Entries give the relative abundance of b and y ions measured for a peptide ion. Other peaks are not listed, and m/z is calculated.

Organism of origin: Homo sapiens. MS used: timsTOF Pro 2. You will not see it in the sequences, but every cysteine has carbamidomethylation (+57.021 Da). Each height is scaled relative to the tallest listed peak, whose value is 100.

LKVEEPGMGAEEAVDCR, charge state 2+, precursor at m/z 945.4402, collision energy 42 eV
242.186  67 [b2]
335.150  73 [y2]
341.255  100 [b3]
549.245  53 [y4]
599.340  72 [b5]
696.393  44 [b6]
878.367  35 [y7]
884.455  43 [b8]
1194.488  40 [y11]
1291.541  28 [y12]

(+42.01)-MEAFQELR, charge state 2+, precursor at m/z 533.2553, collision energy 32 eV
288.203  41 [y2]
303.101  60 [b2]
374.138  59 [b3]
417.246  46 [y3]
545.304  100 [y4]
692.373  59 [y5]
763.410  84 [y6]
778.308  41 [b6]
892.452  34 [y7]

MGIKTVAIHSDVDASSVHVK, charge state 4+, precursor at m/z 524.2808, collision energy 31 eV
246.181  53 [y2]
302.153  39 [b3]
328.690  57 [y6 2+]
364.208  40 [y7 2+]
383.240  39 [y3]
430.248  46 [b4]
471.256  50 [y9 2+]
476.276  63 [b9 2+]
482.309  43 [y4]
531.296  39 [b5]
569.341  56 [y5]
577.305  56 [b11 2+]
626.840  69 [b12 2+]
630.364  26 [b6]
640.815  36 [y12 2+]
656.373  25 [y6]
684.353  100 [b13 2+]
701.401  30 [b7]
719.872  47 [b14 2+]
727.410  34 [y7]
732.876  34 [y14 2+]
763.388  30 [b15 2+]
782.410  42 [y15 2+]
814.486  31 [b8]
832.934  33 [y16 2+]
842.437  3 [y8]
896.981  52 [y17 2+]
951.544  21 [b9]
974.501  27 [b19 2+]
1143.564  20 [y11]
1393.707  3 [y13]